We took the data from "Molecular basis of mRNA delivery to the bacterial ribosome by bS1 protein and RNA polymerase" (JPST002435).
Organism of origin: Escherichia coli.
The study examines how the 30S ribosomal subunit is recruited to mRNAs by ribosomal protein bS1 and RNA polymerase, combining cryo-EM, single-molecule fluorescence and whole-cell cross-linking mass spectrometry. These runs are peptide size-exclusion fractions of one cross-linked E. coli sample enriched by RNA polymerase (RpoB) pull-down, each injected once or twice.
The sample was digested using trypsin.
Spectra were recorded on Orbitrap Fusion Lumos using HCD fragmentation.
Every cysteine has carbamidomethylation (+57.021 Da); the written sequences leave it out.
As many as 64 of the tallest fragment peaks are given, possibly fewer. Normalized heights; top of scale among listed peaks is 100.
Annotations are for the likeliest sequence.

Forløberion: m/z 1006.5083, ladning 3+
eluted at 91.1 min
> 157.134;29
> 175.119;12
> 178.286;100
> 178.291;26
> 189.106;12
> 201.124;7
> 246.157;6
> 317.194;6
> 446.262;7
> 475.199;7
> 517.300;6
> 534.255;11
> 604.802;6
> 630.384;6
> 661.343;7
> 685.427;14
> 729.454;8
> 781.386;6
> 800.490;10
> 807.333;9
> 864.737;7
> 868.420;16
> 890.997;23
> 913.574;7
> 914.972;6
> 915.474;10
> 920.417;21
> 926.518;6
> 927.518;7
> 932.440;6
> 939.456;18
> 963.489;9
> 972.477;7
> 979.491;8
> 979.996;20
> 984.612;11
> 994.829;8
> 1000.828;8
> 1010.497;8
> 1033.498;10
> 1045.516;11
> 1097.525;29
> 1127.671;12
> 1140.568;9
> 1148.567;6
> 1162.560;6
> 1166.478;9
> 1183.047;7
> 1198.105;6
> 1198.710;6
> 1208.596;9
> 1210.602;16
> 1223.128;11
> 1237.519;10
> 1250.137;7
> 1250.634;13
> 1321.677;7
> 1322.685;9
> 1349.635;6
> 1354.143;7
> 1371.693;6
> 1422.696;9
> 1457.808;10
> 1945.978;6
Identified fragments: [(175.119, "y1"), (246.157, "y2"), (317.194, "y3"), (807.333, "y7"), (920.417, "y8"), (1033.498, "y9"), (1349.635, "y12"), (1208.596, "b12"), (604.802, "b12^2+"), (1321.677, "b13"), (661.343, "b13^2+"), (1000.828, "prec-17^3+"), (1322.685, "b13 isotope")]
Assignment: HAEALIGDSSQVLYIATSQILDDEMAAR
Assignment confidence: probable
Elemental formula: C129H209N35O46S
Theoretical neutral mass: 3016.4812 Da
Taxon: Escherichia coli
Order taken from the database: H1-V12, Y14-A16, T17-Q19, D22-M25